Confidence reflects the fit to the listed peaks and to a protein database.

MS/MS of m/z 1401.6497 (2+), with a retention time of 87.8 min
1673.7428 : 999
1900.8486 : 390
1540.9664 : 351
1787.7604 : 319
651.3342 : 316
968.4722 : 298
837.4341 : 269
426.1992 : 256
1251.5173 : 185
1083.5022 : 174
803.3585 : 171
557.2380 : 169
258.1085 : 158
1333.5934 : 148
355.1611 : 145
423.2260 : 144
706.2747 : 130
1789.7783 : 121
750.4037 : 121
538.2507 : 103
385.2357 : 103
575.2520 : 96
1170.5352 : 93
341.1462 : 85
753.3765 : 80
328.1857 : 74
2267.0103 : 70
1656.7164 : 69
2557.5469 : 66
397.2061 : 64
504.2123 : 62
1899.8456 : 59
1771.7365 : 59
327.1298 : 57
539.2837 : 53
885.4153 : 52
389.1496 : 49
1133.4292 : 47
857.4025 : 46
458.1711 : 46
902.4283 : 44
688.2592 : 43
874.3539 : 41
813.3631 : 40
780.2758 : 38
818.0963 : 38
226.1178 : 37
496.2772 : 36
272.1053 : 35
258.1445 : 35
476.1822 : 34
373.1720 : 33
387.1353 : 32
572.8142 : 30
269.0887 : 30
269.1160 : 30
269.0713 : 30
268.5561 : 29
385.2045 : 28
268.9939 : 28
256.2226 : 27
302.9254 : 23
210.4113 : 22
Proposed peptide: ADAMSVLDVINPQDYSDMSVLDFEK
Chance of being right: 0.99
Modified residues: none
Monoisotopic mass: 2801.2776 Da
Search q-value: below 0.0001
Precursor neutral mass: 2801.285 Da
Residues the ladder does not order: A1-A3, L7-D8, P12-D14, F23-K25
Peak annotations: {"int PQ": 226.1178, "b3": 258.1085, "y2-H2O": 258.1445, "int VLD": 328.1857, "int PQD": 341.1462, "b4": 389.1496, "y3": 423.2260, "b5-H2O": 458.1711, "b5": 476.1822, "int PQDY": 504.2123, "y4": 538.2507, "b6-H2O": 557.2380, "b6": 575.2520, "y5": 651.3342, "y6": 750.4037, "b8": 803.3585, "y7": 837.4341, "b9": 902.4283, "y8": 968.4722, "y9": 1083.5022, "y10": 1170.5352, "y11": 1333.5934, "y14-NH3": 1656.7164, "y14": 1673.7428, "y15": 1787.7604, "y16": 1900.8486}

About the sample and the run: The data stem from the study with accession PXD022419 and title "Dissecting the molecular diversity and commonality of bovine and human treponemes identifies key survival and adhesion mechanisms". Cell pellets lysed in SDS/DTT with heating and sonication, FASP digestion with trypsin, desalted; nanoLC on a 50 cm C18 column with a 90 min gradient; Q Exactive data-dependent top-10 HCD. Conditions of this sample: organism: Treponema phagedenis; material: cell pellet. Protease for the digest: trypsin. Instrument = Q Exactive.